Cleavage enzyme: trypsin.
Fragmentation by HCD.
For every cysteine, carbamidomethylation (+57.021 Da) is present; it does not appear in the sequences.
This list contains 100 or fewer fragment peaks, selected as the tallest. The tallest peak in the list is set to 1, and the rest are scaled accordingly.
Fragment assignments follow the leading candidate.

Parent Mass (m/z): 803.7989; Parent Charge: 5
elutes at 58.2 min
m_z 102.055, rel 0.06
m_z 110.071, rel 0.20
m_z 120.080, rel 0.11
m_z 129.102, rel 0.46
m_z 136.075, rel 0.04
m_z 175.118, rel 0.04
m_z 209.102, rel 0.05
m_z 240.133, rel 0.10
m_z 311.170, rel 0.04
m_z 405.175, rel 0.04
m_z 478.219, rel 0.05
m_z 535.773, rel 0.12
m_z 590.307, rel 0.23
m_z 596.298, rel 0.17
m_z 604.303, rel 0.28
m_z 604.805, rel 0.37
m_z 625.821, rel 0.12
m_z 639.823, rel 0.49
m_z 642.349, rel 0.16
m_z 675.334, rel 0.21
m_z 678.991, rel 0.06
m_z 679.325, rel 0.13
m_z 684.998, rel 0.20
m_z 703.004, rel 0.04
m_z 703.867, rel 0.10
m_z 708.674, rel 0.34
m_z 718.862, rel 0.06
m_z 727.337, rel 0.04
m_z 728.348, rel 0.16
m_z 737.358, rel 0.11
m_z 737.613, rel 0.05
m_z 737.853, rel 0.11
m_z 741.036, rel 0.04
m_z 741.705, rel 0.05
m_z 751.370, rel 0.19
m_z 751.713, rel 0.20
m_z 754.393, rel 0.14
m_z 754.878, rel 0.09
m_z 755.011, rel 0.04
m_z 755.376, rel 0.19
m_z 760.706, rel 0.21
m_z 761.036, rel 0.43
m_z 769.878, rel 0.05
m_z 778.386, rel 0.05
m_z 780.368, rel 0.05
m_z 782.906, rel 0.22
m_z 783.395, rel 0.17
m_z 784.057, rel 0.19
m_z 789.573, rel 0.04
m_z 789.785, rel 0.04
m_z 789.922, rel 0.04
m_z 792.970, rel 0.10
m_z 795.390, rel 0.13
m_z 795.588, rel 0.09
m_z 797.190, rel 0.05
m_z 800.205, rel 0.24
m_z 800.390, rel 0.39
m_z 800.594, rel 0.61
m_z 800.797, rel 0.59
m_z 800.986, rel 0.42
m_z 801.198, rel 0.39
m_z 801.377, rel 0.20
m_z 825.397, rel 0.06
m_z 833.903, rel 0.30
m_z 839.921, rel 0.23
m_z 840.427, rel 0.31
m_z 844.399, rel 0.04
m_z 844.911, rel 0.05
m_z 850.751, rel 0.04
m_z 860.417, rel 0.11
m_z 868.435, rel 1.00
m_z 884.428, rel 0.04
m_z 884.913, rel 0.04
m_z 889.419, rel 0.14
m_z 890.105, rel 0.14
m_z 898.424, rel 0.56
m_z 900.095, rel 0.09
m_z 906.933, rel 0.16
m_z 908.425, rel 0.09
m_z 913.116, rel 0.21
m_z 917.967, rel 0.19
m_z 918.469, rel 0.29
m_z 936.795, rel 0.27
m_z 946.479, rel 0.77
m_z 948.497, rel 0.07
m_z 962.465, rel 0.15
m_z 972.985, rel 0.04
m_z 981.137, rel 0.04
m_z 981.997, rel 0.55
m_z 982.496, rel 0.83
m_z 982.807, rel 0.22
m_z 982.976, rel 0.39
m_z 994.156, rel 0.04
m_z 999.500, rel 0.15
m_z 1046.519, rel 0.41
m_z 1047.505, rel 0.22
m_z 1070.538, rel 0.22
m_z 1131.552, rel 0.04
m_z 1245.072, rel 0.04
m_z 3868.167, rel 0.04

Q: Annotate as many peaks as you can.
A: immonium E 102.055 | immonium H 110.071 | immonium F 120.080 | y1+ 175.118 | int AH 209.102 | b9++ 535.773 | b10++ 604.303 | b10++ isotope 604.805 | b11++ 639.823 | b5+ 642.349 | b12++ 675.334 | b18+++ 684.998 | y12++ 703.867 | b19+++ 708.674 | b13++ 718.862 | y13++ 754.393 | b21+++ 760.706 | b21+++ isotope 761.036 | y14++ 782.906 | p-H2O^5 800.205 | p-NH3^5 800.390 | p-NH3^5 isotope 800.594 | p-NH3^5 2nd isotope 800.797 | b15-NH3++ 825.397 | b15++ 833.903 | y15++ 839.921 | y15++ isotope 840.427 | y24+++ 860.417 | y16++ 868.435 | b16-H2O++ 889.419 | b16++ 898.424 | y26+++ 913.116 | y17++ 917.967 | y17++ isotope 918.469 | y27+++ 936.795 | y18++ 946.479 | b17++ 962.465 | y19-H2O++ 972.985 | y19++ 981.997 | y19++ isotope 982.496 | b8+ 999.500 | y20++ 1046.519 | b9+ 1070.538 | b21-H2O++ 1131.552

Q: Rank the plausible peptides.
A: KRELDVEEAHAASTEEKEAGVGNGTCAPVRLPFSGFR (high, 99%)

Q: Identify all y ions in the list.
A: y1, y12, y13, y14, y15, y16, y17, y18, y19, y20, y24, y26 and y27.

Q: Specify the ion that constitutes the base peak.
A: For m/z 868.435, the assignment is y16++: the last 16 residues (GNGTCAPVRLPFSGFR), charge 2+.